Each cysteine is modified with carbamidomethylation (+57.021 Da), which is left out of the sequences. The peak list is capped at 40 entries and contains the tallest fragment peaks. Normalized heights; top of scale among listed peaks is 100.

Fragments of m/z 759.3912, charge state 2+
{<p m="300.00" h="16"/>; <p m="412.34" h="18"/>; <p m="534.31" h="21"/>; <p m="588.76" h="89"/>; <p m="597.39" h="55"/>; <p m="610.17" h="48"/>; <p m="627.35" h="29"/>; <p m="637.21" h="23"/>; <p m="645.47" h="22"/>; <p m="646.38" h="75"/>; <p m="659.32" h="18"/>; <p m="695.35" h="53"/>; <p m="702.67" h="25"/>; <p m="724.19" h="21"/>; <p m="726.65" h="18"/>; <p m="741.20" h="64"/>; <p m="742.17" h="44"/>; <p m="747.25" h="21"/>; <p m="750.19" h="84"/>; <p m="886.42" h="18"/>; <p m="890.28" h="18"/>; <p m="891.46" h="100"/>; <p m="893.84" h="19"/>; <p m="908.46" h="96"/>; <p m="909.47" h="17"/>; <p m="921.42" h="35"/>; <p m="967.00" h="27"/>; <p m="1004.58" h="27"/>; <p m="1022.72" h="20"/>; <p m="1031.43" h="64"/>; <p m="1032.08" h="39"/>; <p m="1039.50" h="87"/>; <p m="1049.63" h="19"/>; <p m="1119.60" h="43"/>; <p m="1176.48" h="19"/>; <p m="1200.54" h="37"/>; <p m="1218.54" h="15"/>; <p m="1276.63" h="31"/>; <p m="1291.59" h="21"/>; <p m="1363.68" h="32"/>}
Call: VAEVDIMYGQGISK[+8.0142] (confidence 99%)
Modified residues: a heavy SILAC label on K14 | Elemental formula: C60[13C]6H108N14[15N]2O22S | Share of listed intensity explained: 34% | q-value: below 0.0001 | Protein: Protein RecA (recA, A6QGI4) | Species: Staphylococcus aureus | Observed mass: 1516.768 Da
Assigned peaks:
{<p m="300.00" h="16"/> <unassigned>; <p m="412.34" h="18"/> <y_4>; <p m="534.31" h="21"/> <unassigned>; <p m="588.76" h="89"/> <unassigned>; <p m="597.39" h="55"/> <y_6>; <p m="610.17" h="48"/> <y_11^2>; <p m="627.35" h="29"/> <b_6>; <p m="637.21" h="23"/> <unassigned>; <p m="645.47" h="22"/> <unassigned>; <p m="646.38" h="75"/> <unassigned>; <p m="659.32" h="18"/> <unassigned>; <p m="695.35" h="53"/> <unassigned>; <p m="702.67" h="25"/> <unassigned>; <p m="724.19" h="21"/> <unassigned>; <p m="726.65" h="18"/> <unassigned>; <p m="741.20" h="64"/> <unassigned>; <p m="742.17" h="44"/> <unassigned>; <p m="747.25" h="21"/> <unassigned>; <p m="750.19" h="84"/> <precursor-18^2>; <p m="886.42" h="18"/> <unassigned>; <p m="890.28" h="18"/> <unassigned>; <p m="891.46" h="100"/> <y_8>; <p m="893.84" h="19"/> <unassigned>; <p m="908.46" h="96"/> <unassigned>; <p m="909.47" h="17"/> <unassigned>; <p m="921.42" h="35"/> <b_8>; <p m="967.00" h="27"/> <unassigned>; <p m="1004.58" h="27"/> <y_9>; <p m="1022.72" h="20"/> <unassigned>; <p m="1031.43" h="64"/> <unassigned>; <p m="1032.08" h="39"/> <unassigned>; <p m="1039.50" h="87"/> <unassigned>; <p m="1049.63" h="19"/> <unassigned>; <p m="1119.60" h="43"/> <y_10>; <p m="1176.48" h="19"/> <unassigned>; <p m="1200.54" h="37"/> <unassigned>; <p m="1218.54" h="15"/> <y_11>; <p m="1276.63" h="31"/> <b_12>; <p m="1291.59" h="21"/> <unassigned>; <p m="1363.68" h="32"/> <b_13>}

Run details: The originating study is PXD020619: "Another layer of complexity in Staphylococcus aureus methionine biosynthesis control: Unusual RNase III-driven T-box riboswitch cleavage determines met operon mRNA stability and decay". Organism(s): Staphylococcus aureus subsp. aureus str. Newman. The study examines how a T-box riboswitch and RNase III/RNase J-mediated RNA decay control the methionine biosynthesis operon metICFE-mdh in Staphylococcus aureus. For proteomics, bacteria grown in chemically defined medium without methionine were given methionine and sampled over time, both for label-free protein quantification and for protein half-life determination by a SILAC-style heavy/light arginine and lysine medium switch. Sample details: strain: Newman; material: cells; medium: chemically defined medium without methionine; treatment: methionine addition after methionine deprivation; dose: 10 mM methionine. Digestion was done with trypsin. Expect fragment mass errors of up to 0.5 m/z.